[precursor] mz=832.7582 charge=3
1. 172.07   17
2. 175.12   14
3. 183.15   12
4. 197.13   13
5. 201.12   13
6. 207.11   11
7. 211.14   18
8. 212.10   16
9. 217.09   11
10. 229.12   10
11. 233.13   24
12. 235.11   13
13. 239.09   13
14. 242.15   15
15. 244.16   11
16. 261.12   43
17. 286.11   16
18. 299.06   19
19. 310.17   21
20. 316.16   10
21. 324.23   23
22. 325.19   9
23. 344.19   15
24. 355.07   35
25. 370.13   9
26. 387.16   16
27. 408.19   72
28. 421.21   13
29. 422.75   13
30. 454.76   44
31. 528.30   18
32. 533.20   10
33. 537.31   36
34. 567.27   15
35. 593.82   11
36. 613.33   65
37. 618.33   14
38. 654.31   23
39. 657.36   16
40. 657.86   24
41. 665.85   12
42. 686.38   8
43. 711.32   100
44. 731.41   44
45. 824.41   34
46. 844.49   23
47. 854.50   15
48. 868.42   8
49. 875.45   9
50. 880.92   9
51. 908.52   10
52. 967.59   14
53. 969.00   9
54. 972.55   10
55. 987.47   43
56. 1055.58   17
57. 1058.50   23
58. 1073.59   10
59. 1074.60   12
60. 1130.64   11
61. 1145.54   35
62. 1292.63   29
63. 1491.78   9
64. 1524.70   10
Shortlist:
  M[Oxidation]LFPILLQTMFSAYLGSEQYK (very strong, 99%)
Modified residues: oxidation on M1; Bonds covered: 15 of 20; Protein: Transmembrane protein 126A (TMEM126A, Q9H061); Position in protein: 159-179; Organism: Homo sapiens; Measured neutral mass: 2495.253 Da; Order taken from the database: M1-L2, P4-I5, M10-F11, E18-Q19, Y20-K21
Annotated peaks:
- 310.17: y2
- 567.27: y4
- 654.31: y5
- 711.32: y6
- 824.41: y7
- 987.47: y8
- 1058.50: y9
- 1145.54: y10
- 1524.70: y13
- 261.12: b2
- 408.19: b3
- 618.33: b5
- 731.41: b6
- 844.49: b7
- 972.55: b8
- 1073.59: b9
- 421.21: y3-NH3
- 197.13: b2-CH4SO
- 344.19: b3-CH4SO
- 1055.58: b9-H2O
- 1491.78: b13-H2O
- 233.13: a2
- 183.15: int. PI-CO
- 207.11: int. FS-CO
- 211.14: int. PI
- 217.09: int. FS-H2O
- 235.11: int. FS
- 242.15: int. LQ
- 324.23: int. PIL
- 1074.60: b9 13C

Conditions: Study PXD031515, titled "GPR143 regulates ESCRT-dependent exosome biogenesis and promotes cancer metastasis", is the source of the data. Derived from Homo sapiens. Data were collected on Q Exactive.